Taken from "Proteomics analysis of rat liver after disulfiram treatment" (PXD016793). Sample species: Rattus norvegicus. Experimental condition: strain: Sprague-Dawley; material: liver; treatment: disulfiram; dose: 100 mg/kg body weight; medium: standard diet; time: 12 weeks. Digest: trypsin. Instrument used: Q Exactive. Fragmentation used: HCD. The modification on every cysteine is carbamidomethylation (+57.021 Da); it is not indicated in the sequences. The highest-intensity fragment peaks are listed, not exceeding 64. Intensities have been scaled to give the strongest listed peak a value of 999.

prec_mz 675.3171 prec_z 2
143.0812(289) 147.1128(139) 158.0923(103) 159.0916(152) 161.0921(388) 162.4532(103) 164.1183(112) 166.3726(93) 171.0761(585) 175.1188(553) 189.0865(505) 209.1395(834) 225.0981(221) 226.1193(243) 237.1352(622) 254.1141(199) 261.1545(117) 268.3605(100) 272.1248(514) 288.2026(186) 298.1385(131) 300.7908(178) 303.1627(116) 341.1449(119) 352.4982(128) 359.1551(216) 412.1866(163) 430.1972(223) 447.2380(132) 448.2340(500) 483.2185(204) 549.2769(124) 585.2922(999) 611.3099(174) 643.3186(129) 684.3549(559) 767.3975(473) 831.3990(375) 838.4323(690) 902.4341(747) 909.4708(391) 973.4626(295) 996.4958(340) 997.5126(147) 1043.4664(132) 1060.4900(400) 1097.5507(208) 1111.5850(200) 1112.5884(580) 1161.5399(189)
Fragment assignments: -
Candidates: no confident match